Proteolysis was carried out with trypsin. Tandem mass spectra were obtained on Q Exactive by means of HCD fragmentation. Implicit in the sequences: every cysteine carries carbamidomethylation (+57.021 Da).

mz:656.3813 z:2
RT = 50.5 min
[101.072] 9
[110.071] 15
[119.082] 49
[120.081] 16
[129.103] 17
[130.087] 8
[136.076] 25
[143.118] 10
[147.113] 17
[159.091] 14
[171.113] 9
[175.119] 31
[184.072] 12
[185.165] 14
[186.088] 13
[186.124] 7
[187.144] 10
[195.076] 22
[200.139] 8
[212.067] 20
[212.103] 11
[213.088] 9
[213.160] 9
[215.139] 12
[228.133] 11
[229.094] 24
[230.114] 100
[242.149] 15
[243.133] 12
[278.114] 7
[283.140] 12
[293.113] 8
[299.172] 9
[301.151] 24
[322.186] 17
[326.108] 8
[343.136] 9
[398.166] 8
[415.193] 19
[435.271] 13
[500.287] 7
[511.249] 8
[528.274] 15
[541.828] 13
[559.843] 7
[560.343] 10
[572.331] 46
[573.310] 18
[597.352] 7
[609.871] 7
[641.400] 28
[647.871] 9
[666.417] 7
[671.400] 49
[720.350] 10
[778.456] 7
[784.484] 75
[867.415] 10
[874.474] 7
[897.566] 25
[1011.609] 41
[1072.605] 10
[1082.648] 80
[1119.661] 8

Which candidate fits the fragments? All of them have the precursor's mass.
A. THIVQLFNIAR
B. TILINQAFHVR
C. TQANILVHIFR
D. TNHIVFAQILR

TQANILVHIFR, candidate C. The b and y ions that match come to 1 for A, 2 for B, 14 for C and 1 for D.

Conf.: very high, 99%
Peak assignments: immonium Q 101.072 | immonium H 110.071 | immonium F 120.081 | y1 175.119 | int(LV-28) 185.165 | int(AN) 186.088 | int(NI-28) 200.139 | b2-18 212.103 | b2-17 213.088 | int(LV) 213.160 | int(NI) 228.133 | b2 230.114 | b3-18 283.140 | int(ANI) 299.172 | b3 301.151 | y2 322.186 | b4-17 398.166 | b4 415.193 | y3 435.271 | a5 500.287 | b5-17 511.249 | b5 528.274 | y9(2+) 541.828 | y4 572.331 | parent-17(2+) 647.871 | y5 671.400 | y6 784.484 | y7 897.566 | y8 1011.609 | y9 1082.648